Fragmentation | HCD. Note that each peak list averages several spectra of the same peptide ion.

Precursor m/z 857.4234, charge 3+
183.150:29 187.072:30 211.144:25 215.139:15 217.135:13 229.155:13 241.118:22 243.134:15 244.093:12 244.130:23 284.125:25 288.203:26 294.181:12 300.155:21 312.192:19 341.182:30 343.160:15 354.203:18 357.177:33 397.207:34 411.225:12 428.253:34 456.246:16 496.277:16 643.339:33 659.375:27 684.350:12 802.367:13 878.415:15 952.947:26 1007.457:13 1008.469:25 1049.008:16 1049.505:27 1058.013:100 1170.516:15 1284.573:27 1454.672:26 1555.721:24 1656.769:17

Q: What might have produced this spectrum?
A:
1. GELGVPLTFTTGLNYENMSENRK (secure, 99%)

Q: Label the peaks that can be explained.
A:
  1058.013 y18(2+)
  428.253 a5
  357.177 b4
  187.072 b2
  183.150 int(PL-CO)
  1284.573 y10
  1049.505 y18-NH3(2+)
  952.947 y16(2+)
  1454.672 y12
  211.144 int(PL)
  1555.721 y13
  300.155 b3
  312.192 int(PLT)
  1656.769 y14
  456.246 b5
  1049.008 y18-H2O(2+)
  215.139 int(LT)
  878.415 y7
  1170.516 y9
  243.134 int(EL)
  1007.457 y8
  244.093 int(EN)
  294.181 int(PLT-H2O)

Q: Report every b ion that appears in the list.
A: b2, b3, b4 and b5.

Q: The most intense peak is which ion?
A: The ion observed at m/z 1058.013 is y18(2+). It represents the last 18 residues (PLTFTTGLNYENMSENRK), charge 2+.

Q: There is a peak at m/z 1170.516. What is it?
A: At m/z 1170.516 the ion is y9, which denotes the last 9 residues (YENMSENRK), charge 1+.